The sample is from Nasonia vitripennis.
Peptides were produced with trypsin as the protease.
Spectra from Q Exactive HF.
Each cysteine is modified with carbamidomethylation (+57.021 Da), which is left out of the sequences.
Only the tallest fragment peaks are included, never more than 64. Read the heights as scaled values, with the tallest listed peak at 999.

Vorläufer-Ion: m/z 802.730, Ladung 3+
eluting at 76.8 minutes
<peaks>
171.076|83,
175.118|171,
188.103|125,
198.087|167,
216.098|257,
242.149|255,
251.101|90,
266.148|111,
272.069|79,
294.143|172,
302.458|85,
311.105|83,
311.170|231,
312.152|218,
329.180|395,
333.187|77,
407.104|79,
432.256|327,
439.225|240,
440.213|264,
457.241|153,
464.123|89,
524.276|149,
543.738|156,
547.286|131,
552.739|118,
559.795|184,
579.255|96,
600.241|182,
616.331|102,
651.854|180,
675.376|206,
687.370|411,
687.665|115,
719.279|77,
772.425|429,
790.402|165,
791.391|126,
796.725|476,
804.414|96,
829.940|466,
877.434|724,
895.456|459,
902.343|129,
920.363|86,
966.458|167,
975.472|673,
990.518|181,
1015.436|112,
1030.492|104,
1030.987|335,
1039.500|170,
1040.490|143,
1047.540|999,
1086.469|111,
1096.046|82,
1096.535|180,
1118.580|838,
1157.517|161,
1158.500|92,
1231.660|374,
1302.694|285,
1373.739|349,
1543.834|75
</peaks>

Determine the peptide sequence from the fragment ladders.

The precursor, m/z 802.730 with charge state 3+, has neutral mass 2405.168 Da.

y series, read from the C-terminus, beginning at water plus a proton (19.018):
y1 175.118: +156.100 = R
y3 333.187: +158.069 = a mass that would fit A + S, or G + T
y4 432.256: +99.069 = V
y5 547.286: +115.030 = D
y6 675.376: +128.090 = K
y7 790.402: +115.026 = D
y8 877.434: +87.032 = S
y9 990.518: +113.084 = L/I
y10 1047.540: +57.022 = G
y11 1118.580: +71.040 = A
y12 1231.660: +113.080 = L/I
y13 1302.694: +71.034 = A
y14 1373.739: +71.045 = A
y16 1543.834: +170.095 = a mass that would fit A + V, or G + L/I
Whole peptide (MH+) minus the last y ion: 862.34 = a stretch of undetermined residues

b ladder as read from the N-terminus, with a proton (1.007) as the base:
b2 216.098: +215.091 = a mass that would fit N + T, or Q + S
b3 329.180: +113.082 = L/I
b4 457.241: +128.061 = Q
b? 920.363: +463.122 = a stretch of undetermined residues

Across the two ladders, b 457.241 to the complement of y 1543.834: 406.11 = a stretch of undetermined residues
Across the two ladders, b 920.363 to the complement of y 1543.834: 57.01 = G
Across the two ladders, b 920.363 to the complement of y 1373.739: 113.08 = L/I

Result: <215.091>LQ<406.11>GLAALAGLSDKDV<158.069>R, incomplete where a mass is shown. L = Leu or Ile.

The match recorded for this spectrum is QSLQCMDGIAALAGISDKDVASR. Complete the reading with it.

- QS: calculated 215.091, observed 215.091
- C(+57.02)MD: calculated 406.098, observed 406.11
- AS: calculated 158.069, observed 158.069
Peptide mass: 2405.168 Da (calculated).

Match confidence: firm
Fragment matches:
1047.540: y10
1118.580: y11
877.434: y8
975.472: y19^2
796.725: p-H2O^3
829.940: y17^2
895.456: y18^2
772.425: y16^2
687.370: y14^2
329.180: b3
1231.660: y12
1373.739: y14
1030.987: y20-NH3^2
432.256: y4
1302.694: y13
440.213: b4-NH3
216.098: b2
242.149: int LQ
439.225: y8^2
311.170: b3-H2O
312.152: b3-NH3
675.376: y6
559.795: y11^2
600.241: b5-NH3
990.518: y9
651.854: y13^2
175.118: y1
1039.500: y20^2
966.458: y19-H2O^2
198.087: b2-H2O
790.402: y7
1157.517: b11-H2O
457.241: b4
524.276: y10^2
547.286: y5
902.343: b8-H2O
188.103: a2
1015.436: b9-H2O
1086.469: b10-H2O
1030.492: y20-H2O^2
616.331: y12^2
1158.500: b11-NH3
464.123: int CMDG
920.363: b8
1096.046: y21^2
407.104: int CMD
333.187: y3
1543.834: y16